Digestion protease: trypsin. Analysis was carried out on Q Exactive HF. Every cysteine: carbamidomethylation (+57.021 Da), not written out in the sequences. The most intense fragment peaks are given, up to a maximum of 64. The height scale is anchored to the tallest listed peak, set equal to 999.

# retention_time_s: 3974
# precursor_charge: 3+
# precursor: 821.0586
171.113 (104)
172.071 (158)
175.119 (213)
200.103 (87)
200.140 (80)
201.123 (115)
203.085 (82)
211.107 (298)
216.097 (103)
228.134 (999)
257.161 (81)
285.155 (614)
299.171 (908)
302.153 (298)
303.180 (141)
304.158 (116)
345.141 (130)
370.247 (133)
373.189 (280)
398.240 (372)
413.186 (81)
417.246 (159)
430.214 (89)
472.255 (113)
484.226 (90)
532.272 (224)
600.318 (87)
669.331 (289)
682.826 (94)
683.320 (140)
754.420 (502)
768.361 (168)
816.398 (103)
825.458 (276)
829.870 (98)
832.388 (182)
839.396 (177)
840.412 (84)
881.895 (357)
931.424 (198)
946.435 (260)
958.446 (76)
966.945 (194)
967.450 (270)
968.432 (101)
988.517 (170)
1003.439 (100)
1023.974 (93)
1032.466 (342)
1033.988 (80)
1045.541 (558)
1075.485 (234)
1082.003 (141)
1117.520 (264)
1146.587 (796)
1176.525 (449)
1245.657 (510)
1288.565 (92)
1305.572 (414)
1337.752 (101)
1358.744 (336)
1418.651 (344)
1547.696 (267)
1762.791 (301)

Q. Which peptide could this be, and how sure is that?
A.
  VQAVMAVSQELETENYHDIER (confident)

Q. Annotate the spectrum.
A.
m/z 171.113: internal AV
m/z 175.119: y1
m/z 200.103: internal QA
m/z 200.140: a2
m/z 203.085: internal MA
m/z 211.107: b2-NH3
m/z 216.097: internal SQ
m/z 228.134: b2
m/z 299.171: b3
m/z 302.153: internal AVM
m/z 304.158: y2
m/z 345.141: internal SQE
m/z 370.247: a4
m/z 373.189: internal AVMA
m/z 398.240: b4
m/z 417.246: y3
m/z 430.214: internal QAVM
m/z 532.272: y4
m/z 600.318: b6
m/z 669.331: y5
m/z 829.870: y13-NH3 2+
m/z 832.388: y6
m/z 881.895: y14 2+
m/z 931.424: y15 2+
m/z 946.435: y7
m/z 958.446: y16-NH3 2+
m/z 966.945: y16 2+
m/z 967.450: y16 2+ M+1
m/z 1032.466: y17 2+
m/z 1075.485: y8
m/z 1082.003: y18 2+
m/z 1117.520: y19 2+
m/z 1176.525: y9
m/z 1305.572: y10
m/z 1418.651: y11
m/z 1547.696: y12
m/z 1762.791: y14

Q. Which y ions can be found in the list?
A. y1, y2, y3, y4, y5, y6, y7, y8, y9, y10, y11, y12, y14, y15, y16, y17, y18 and y19.

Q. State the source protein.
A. Spectrin beta chain (A0A7M7QIP2), residues 474 to 494; the same sequence is also encoded elsewhere (other genes: 8).